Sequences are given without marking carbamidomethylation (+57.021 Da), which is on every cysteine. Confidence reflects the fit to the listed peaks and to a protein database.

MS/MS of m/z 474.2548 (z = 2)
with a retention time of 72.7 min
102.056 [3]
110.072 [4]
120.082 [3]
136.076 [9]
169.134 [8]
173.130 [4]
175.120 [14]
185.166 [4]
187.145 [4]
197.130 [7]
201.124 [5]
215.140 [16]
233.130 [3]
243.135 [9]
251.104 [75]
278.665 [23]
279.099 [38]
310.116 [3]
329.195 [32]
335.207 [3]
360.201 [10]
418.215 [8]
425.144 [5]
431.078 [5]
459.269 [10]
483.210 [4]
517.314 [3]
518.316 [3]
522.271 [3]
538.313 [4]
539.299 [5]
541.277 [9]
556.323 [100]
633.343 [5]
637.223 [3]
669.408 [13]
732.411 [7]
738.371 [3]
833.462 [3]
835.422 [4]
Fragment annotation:
136.076: imm Y
169.134: int. PV-28
175.120: y(1)
197.130: int. PV
251.104: a(2)
278.665: y(5)(2+)
279.099: b(2)
335.207: y(6)(2+)
360.201: y(3)
459.269: y(4)
539.299: y(5)-17
556.323: y(5)
669.408: y(6)
Plausible peptides:
  DYLPVGQR: 99%
PTMs: none
Elemental formula: C42H66N12O13
Taxon: Homo sapiens
Measured neutral mass: 946.495 Da
Order not fixed by the main ion series: D1-Y2, G6-Q7

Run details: Sample from Homo sapiens. Recorded for this sample: method: Q Exactive, LC-MS/MS. Protease: trypsin. Fragmented by HCD.